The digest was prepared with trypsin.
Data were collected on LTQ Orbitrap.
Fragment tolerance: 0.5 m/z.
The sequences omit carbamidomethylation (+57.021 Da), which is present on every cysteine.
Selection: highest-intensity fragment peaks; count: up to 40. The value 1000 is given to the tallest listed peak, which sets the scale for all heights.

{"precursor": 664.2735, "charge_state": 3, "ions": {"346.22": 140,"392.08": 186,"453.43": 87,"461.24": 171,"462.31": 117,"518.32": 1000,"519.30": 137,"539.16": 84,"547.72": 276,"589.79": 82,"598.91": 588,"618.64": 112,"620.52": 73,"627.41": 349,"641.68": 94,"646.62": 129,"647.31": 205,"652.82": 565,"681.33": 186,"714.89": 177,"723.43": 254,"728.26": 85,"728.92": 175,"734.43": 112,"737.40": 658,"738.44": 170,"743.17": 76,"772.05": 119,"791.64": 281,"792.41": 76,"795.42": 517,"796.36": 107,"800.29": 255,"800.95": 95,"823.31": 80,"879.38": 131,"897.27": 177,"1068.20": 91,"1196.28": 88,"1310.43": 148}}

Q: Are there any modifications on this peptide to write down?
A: No.

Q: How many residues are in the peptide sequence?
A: It contains 23 residues.

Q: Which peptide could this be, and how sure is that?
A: GGGGYGGGGGGYGNQGGYGDGNR
Conf.: confident

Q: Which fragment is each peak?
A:
518.32: y5
737.40: b18++
598.91: b15++
795.42: y8
627.41: b16++
547.72: y11++
800.29: y18++
392.08: b5
681.33: y6
714.89: y15++
897.27: b12
461.24: y4
1310.43: b17
346.22: y3
519.30: y5 isotope
879.38: b12-H2O
772.05: y17++
734.43: b11 or y16-H2O++
796.36: y8 isotope
728.26: b18-H2O++
589.79: b15-H2O++
823.31: b20++
743.17: y16++